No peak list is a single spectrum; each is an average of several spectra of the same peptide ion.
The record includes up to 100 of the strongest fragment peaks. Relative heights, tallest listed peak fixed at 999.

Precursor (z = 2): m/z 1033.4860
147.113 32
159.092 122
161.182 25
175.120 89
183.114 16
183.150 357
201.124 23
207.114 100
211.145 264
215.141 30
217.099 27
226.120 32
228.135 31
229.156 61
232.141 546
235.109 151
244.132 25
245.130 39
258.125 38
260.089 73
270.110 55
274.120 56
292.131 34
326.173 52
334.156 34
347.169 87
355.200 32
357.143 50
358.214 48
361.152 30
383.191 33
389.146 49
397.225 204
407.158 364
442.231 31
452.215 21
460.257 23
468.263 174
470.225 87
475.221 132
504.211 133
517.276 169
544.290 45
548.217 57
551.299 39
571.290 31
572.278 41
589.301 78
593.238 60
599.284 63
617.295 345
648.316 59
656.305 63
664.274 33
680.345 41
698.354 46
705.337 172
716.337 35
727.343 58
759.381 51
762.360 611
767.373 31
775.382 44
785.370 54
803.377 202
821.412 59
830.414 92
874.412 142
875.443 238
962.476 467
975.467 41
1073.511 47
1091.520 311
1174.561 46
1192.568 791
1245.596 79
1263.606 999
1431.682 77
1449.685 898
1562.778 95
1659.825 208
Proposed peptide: FSGDPIWATESIGGMGLDGR
Match confidence: 99%
Not ruled out: none found
Order not shown by the fragments: F1-S2
Ions assigned: 159.092: imm W, 175.120: y1+, 183.114: internal SI-H2O, 183.150: internal PI-CO, 201.124: internal SI, 207.114: a2+, 211.145: internal PI, 217.099: b2-H2O+, 228.135: internal IGG, 232.141: y2+, 235.109: b2+, 258.125: internal WA, 260.089: internal SGD, 270.110: internal GDP, 274.120: b3-H2O+, 292.131: b3+, 326.173: internal DPI, 347.169: y3+, 357.143: internal SGDP, 383.191: internal GDPI, 389.146: b4-H2O+, 397.225: internal PIW, 407.158: b4+, 460.257: y4+, 468.263: internal PIWA, 504.211: b5+, 517.276: y5+, 589.301: a6+, 599.284: b6-H2O+, 617.295: b6+, 648.316: y6+, 698.354: internal PIWATE, 705.337: y7+, 716.337: y14-H2O++, 762.360: y8+, 775.382: a7+, 785.370: b7-H2O+, 803.377: b7+, 821.412: y16-H2O++, 830.414: y16++, 874.412: b8+, 875.443: y9+, 962.476: y10+, 975.467: b9+, 1073.511: y11-H2O+, 1091.520: y11+, 1174.561: y12-H2O+, 1192.568: y12+, 1245.596: y13-H2O+, 1263.606: y13+, 1431.682: y14-H2O+, 1449.685: y14+, 1562.778: y15+, 1659.825: y16+

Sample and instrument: The material is from Escherichia coli. Which fragmentation method? HCD.